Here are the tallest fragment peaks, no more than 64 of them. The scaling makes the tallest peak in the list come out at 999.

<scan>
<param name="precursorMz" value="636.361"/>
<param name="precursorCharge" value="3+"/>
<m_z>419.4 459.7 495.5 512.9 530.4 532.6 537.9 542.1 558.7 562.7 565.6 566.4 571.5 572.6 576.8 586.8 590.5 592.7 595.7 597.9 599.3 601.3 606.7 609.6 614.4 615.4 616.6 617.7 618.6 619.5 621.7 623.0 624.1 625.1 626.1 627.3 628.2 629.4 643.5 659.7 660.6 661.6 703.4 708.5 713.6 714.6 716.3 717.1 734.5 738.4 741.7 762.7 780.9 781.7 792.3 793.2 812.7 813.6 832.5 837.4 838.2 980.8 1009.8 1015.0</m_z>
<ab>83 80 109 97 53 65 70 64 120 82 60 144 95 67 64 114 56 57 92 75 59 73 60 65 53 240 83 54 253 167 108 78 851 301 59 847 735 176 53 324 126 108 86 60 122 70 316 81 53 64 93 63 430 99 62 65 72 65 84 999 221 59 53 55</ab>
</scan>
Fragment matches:
  708.5 y6
  537.9 y9(2+) +RPI
  595.7 y10(2+) +D
  624.1 y11(2+) +G
  659.7 y12(2+) +A
  716.3 y13(2+) +L
  780.9 y14(2+) +E
  837.4 y15(2+) +L
  558.7 y15(3+)
  590.5 b5
  495.5 b9(2+)
Peptide matches:
  SFLELAGDRPIFTTVLK, 99%
Modifications: none
Theoretical neutral mass: 1906.0564 Da
Bond coverage: 9 of 16
Measured neutral mass: 1906.061 Da
Order not fixed by the main ion series: S1-F2, P10-I11, F12-K17

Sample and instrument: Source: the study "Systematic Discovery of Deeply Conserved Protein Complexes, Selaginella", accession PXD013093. Sample organism: Selaginella moellendorffii. The protein sample was treated with trypsin for digestion. The experiment used Orbitrap Fusion Lumos as its mass spectrometer. Fragment masses are of low resolution, good to about 0.5 m/z.